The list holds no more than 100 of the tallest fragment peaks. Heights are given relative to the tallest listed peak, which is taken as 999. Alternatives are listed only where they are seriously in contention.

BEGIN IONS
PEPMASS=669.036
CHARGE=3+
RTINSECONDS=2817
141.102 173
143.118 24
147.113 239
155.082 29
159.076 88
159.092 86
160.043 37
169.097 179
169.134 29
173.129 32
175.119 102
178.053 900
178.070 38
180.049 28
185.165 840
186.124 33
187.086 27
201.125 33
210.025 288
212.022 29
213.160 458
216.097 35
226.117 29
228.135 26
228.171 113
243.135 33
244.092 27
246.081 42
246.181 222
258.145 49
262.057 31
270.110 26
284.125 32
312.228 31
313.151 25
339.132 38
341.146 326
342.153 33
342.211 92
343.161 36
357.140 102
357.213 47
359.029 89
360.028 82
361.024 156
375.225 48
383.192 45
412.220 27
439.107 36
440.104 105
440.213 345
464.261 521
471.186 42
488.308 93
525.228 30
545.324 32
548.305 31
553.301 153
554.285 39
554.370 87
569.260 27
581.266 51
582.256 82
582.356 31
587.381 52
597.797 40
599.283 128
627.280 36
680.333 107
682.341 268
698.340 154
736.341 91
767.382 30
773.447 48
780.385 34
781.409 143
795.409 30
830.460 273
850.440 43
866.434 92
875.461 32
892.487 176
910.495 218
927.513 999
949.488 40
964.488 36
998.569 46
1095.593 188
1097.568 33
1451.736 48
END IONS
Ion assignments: 147.11 y1 +K, 246.18 y2 +V, 375.23 y3 +E, 488.31 y4 +I, 587.38 y5 +V, 773.45 y6 +E(+57.02), 830.46 y7 +G, 927.51 y8 +P, 464.26 y8++, 1095.59 y10 +PA, 548.31 y10++, 1451.74 y14, 213.16 b2 +VI, 312.23 b3 +V, 554.37 b5 +KN, 910.50 b9, 228.17 y2-H2O, 357.21 y3-H2O, 892.49 b9-H2O, 185.17 a2, 141.10 internal PA-CO, 155.08 internal PG, 169.10 internal PA, 216.10 internal GE(+57.02)-CO, 226.12 internal APG, 243.14 internal IE, 244.09 internal GE(+57.02), 270.11 internal PDG, 313.15 internal GSPA, 341.15 internal PGE(+57.02), 342.21 internal VKN, 343.16 internal GE(+57.02)V, 357.14 internal PDGS, 440.21 internal PGE(+57.02)V, 525.23 internal PDGSPA, 553.30 internal PGE(+57.02)VI, 682.34 internal PGE(+57.02)VIE
Proposed peptide: VIVKNPDGSPAPGE(+57.02)VIEVK 90%
Modifications: carbamidomethylation on E14 | Calculated mass: 2004.0892 Da | Matched intensity: 63% | Cleavages seen: 12 of 18 | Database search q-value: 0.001 | Taxon: Dreissena polymorpha | Stretches of unproven order: V1-I2, K4-N5, P6-S9, P10-A11

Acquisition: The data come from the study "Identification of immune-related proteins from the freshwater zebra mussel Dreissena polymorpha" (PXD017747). Sampled organism(s): Dreissena polymorpha. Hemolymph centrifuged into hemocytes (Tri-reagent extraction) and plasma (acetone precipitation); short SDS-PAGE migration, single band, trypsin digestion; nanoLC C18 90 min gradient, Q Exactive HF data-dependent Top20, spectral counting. Protease: trypsin. These spectra were measured on Q Exactive HF.